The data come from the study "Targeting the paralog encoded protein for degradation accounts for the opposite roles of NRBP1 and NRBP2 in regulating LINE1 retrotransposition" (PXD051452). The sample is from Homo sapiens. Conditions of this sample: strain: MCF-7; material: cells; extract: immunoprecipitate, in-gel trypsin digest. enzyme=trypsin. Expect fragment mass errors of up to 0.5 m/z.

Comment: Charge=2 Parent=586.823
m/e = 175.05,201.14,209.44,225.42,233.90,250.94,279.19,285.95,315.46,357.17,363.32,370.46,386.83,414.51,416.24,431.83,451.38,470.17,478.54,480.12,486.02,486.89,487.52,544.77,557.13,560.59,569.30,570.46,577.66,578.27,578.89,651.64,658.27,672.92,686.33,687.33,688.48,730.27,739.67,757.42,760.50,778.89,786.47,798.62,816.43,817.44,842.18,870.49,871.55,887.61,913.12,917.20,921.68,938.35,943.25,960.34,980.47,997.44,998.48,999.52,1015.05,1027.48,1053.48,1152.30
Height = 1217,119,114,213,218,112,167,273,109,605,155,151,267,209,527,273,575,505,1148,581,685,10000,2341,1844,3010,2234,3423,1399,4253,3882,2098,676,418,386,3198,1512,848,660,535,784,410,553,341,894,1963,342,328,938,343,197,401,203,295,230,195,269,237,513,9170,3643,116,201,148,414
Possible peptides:
1. AEREAEALKR, probability 99%
Mods: none; Intensity explained: 59%; Bond coverage: 8 of 9; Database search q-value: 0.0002; Observed mass: 1171.631 Da; Order not shown by the fragments: A1-E2
Peak identities:
  175.05 y1
  416.24 y3
  487.52 y4
  816.43 y7
  486.89 y8²⁺
  201.14 b2
  357.17 b3
  486.02 b4
  557.13 b5
  686.33 b6
  757.42 b7
  870.49 b8
  998.48 b9
  980.47 b9-H2O
  658.27 a6
  577.66 p-H2O²⁺
  817.44 y7 M+1
  871.55 b8 M+1
  999.52 b9 M+1